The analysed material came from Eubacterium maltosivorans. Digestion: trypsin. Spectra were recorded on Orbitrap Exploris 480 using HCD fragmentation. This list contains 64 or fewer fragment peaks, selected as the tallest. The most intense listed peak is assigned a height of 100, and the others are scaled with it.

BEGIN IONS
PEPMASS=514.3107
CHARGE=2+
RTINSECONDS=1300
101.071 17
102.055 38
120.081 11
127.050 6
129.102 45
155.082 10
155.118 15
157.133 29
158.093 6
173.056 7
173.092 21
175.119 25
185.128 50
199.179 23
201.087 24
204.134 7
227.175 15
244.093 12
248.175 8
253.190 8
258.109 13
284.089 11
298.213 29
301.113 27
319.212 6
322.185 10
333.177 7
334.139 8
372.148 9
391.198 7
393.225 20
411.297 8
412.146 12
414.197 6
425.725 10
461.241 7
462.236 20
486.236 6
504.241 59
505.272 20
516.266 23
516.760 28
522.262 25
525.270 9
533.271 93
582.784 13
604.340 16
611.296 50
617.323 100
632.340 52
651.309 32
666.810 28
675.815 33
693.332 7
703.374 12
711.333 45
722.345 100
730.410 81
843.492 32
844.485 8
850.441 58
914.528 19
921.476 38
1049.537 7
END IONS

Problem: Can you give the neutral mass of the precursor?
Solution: M = (m/z − 1.00728) × 2 = 1026.607 Da.

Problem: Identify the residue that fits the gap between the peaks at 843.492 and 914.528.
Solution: Gap: 71.036 | Match: alanine (A) | Residue mass: 71.037

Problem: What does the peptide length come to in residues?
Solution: Peptide length = 10 residues.

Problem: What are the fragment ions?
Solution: y6 617.32, y7 730.41, y5 504.24, b2 185.13, y1-H2O 129.10, immonium E 102.06, y8 843.49, a2 157.13, b3 298.21, internal-GNE 301.11, y9 914.53, b4 411.30, y2 204.13, y3 333.18, internal-IGNE 414.20

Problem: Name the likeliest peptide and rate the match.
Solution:
* LAIIIGNEGK: very strong
Probable second peptide in the scan: KFDAAVAEGDQAKAEEAFR (4+, m/z 514.00): y1 175.12, y2 322.19, b3 391.20, y3 393.23, b4 462.24, b5 533.27, b6 632.34, y5 651.31, b7 703.37, y6 722.35, y7 850.44, y8 921.48, y9 1049.54